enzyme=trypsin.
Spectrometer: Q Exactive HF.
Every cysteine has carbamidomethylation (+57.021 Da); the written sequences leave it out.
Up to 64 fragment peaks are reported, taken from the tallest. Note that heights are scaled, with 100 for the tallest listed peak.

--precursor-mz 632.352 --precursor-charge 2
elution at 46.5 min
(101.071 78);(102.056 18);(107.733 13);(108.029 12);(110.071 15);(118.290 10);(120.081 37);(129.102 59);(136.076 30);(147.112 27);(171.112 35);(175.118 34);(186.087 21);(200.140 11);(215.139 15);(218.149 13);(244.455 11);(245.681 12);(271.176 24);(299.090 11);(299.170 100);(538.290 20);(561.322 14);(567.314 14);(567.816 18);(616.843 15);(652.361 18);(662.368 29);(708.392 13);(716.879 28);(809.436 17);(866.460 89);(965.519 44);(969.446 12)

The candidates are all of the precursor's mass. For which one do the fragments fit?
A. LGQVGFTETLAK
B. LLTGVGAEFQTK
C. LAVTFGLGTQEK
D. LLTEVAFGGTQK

Pick A, LGQVGFTETLAK.

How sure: 0.99
Matched peaks: y(1) +K = 147.112, y(2) +A = 218.149, y(5) +ETL = 561.322, y(6) +T = 662.368, y(7) +F = 809.436, y(8) +G = 866.460, y(9) +V = 965.519, b(2) +LG = 171.112, b(3) +Q = 299.170, y(1)-H2O = 129.102, y(2)-H2O = 200.140, y(10)-H2O++ = 538.290, a(3) = 271.176, internal-GQ = 186.087, internal-TL = 215.139, imm. Q = 101.071, imm. E = 102.056, imm. F = 120.081